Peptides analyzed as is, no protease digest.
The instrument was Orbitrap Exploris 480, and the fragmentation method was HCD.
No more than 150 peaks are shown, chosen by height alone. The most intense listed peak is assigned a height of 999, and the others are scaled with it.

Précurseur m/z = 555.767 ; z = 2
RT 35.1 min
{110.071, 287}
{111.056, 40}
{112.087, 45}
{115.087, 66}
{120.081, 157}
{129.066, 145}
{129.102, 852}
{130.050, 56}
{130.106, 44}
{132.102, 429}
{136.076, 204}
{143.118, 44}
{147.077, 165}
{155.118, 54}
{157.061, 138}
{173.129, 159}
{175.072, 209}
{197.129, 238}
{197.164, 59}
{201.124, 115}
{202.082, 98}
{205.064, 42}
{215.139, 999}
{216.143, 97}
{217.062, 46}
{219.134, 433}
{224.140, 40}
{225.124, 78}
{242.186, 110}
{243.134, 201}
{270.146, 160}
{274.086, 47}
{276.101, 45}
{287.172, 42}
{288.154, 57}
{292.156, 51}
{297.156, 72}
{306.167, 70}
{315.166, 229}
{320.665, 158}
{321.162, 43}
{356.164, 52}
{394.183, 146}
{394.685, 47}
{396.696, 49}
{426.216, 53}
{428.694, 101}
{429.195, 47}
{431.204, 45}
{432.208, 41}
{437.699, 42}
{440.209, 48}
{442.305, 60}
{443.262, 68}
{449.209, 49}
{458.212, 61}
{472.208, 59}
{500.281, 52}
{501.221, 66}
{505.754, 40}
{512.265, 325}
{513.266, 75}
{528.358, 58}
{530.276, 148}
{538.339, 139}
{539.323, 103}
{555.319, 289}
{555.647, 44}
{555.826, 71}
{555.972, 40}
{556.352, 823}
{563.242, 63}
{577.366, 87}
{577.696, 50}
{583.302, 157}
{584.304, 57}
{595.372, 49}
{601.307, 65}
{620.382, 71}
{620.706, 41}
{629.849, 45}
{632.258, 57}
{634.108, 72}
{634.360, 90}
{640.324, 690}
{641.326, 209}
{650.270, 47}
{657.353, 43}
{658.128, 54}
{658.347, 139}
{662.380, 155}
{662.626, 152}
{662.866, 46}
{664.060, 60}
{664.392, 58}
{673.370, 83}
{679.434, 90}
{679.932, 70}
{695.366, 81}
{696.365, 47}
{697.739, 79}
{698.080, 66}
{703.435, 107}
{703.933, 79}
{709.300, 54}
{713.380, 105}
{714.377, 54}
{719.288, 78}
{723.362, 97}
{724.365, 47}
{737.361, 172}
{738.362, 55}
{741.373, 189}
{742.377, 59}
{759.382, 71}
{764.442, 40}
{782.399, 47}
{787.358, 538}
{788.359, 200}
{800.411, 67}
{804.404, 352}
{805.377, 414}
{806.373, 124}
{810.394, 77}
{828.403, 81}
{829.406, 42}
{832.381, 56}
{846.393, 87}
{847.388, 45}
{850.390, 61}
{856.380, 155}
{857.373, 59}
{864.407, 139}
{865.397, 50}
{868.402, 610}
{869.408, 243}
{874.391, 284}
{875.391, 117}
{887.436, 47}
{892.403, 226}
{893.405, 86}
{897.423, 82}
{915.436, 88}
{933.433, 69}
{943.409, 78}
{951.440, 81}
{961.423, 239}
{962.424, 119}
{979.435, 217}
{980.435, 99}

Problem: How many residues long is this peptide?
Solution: The peptide has 10 residues.

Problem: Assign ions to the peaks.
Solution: 132.102 (y(1)+ +L); 219.134 (y(2)+ +S); 306.167 (y(3)+ +S); 737.361 (y(7)+); 868.402 (y(8)+ +M); 243.134 (b(2)+ +EI); 530.276 (b(4)+ +MR); 805.377 (b(7)+ +AGM(ox)); 892.403 (b(8)+ +S); 979.435 (b(9)+ +S); 201.124 (y(2)-H2O+); 288.154 (y(3)-H2O+); 804.404 (y(8)-CH4SO+); 850.390 (y(8)-H2O+); 225.124 (b(2)-H2O+); 356.164 (b(3)-H2O+); 512.265 (b(4)-H2O+); 583.302 (b(5)-H2O+); 292.156 (b(5)-H2O++); 640.324 (b(6)-H2O+); 320.665 (b(6)-H2O++); 741.373 (b(7)-CH4SO+); 787.358 (b(7)-H2O+); 394.183 (b(7)-H2O++); 828.403 (b(8)-CH4SO+); 874.391 (b(8)-H2O+); 437.699 (b(8)-H2O++); 915.436 (b(9)-CH4SO+); 961.423 (b(9)-H2O+); 215.139 (a(2)+); 864.407 (a(8)+); 951.440 (a(9)+); 129.066 (int(AG)); 147.077 (int(SS-CO)); 157.061 (int(SS-H2O)); 175.072 (int(SS)); 205.064 (int(GM(ox))); 276.101 (int(AGM(ox))); 112.087 (Imm-R-NH3); 216.143 (a(2)+ M+1); 394.685 (b(7)-H2O++ M+1); 513.266 (b(4)-H2O+ M+1); 584.304 (b(5)-H2O+ M+1); 641.326 (b(6)-H2O+ M+1); 738.362 (y(7)+ M+1); 742.377 (b(7)-CH4SO+ M+1); 788.359 (b(7)-H2O+ M+1); 806.373 (b(7)+ M+1); 829.406 (b(8)-CH4SO+ M+1); 869.408 (y(8)+ M+1); 875.391 (b(8)-H2O+ M+1); 893.405 (b(8)+ M+1); 962.424 (b(9)-H2O+ M+1); 980.435 (b(9)+ M+1)

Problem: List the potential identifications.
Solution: EIMRAGM(ox)SSL
Confidence: secure, 99%

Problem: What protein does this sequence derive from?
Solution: T-complex protein 1 subunit zeta (CCT6A, P40227, Homo sapiens), residues 520 to 529 (not unique: other genes encoding it, 1).

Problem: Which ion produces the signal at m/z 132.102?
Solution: m/z 132.102: y(1)+, the last residue (L), charge 1+.

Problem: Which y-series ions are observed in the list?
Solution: y1, y2, y3, y7 and y8.